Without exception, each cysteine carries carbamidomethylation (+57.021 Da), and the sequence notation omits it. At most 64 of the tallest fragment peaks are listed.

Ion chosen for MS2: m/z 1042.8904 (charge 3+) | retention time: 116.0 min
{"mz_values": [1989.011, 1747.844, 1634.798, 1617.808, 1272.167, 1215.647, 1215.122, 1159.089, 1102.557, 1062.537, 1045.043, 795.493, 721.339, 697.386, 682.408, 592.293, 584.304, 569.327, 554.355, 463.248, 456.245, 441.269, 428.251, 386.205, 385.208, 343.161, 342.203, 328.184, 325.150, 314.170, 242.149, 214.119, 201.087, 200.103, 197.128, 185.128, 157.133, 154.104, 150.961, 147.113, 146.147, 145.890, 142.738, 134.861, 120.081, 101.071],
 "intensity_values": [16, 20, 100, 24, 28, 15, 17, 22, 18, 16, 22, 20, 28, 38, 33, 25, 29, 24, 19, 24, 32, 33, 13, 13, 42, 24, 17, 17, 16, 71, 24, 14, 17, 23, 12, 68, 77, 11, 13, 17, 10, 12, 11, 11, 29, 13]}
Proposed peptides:
  ALEAAQIIIDVLQ(deam)LPMSKEELVEESQTK	90%
Chemical formula: C137H232N32O48S | Calculated mass: 3125.6417 Da | Precursor mass error: +2.4 ppm | Matched intensity: 72% | Cleavages seen: 16 of 27 | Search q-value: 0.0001 | Protein: Pseudouridine-5'-phosphatase (PUDP, Q08623) | Taxon: Homo sapiens | Order taken from the database: A1-L2, V11-Q13, P15-E19, E20-V22, S25-T27
Assigned peaks:
1634.798  y14
157.133  a2
314.170  b3
185.128  b2
385.208  b4
697.386  b7
441.269  int. IIDV
456.245  b5
584.304  b6
721.339  y6
1272.167  y22++
592.293  y5
463.248  y4
242.149  int. QI
200.103  int. AQ
1045.043  y18++
1159.089  y20++
1747.844  y15
1102.557  y19++
342.203  int. IID
328.184  int. IDV
147.113  y1
201.087  int. EA
1062.537  y9
1215.647  y21++
101.071  immonium Q
428.251  a5

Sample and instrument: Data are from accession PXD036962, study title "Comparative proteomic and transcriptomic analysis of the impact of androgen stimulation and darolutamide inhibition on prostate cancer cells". Origin (species): Homo sapiens. Conditions of this sample: strain: VCaP; material: prostate cancer cell line. The peptides come from proteins digested with trypsin. Instrument = Q Exactive Plus; fragmentation = HCD.